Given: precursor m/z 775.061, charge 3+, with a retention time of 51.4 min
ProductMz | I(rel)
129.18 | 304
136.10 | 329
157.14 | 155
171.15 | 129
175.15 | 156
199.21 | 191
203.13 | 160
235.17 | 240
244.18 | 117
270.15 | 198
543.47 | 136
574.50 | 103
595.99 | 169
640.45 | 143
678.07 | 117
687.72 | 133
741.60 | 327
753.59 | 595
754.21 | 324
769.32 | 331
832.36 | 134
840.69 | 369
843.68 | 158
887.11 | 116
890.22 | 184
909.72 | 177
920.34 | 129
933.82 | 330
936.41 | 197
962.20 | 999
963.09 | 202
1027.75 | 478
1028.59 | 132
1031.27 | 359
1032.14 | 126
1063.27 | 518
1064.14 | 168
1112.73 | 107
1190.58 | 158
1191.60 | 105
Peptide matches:
1. TPAMGSVSSLISGRPCPGGPAPQR 90%
Modified residues: none; Chemical formula: C97H163N31O31S2; Calculated monoisotopic mass: 2322.1573 Da; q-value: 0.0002; Species: Mus musculus; Observed mass: 2322.161 Da
What each peak is: 157.14 (y1-H2O), 171.15 (a2), 175.15 (y1), 199.21 (b2), 270.15 (b3), 640.45 (y13++), 741.60 (y23+++), 753.59 (y15++), 769.32 (parent-H2O+++), 840.69 (y17++), 890.22 (y18++), 933.82 (y19++), 962.20 (y20++), 1027.75 (y21++), 1063.27 (y22++)

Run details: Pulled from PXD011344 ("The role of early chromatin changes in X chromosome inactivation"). The material is from Mus musculus. Recorded for this sample: strain: TX1072 female embryonic stem cell line or derived clone; material: embryonic stem cell nuclear extract; extract: anti-FLAG immunoprecipitation, on-bead digest. The protease used was trypsin. The fragmentation method was HCD, and the measurements were made on Orbitrap Fusion. Fragments were measured at unit resolution, so match them within 0.5 m/z.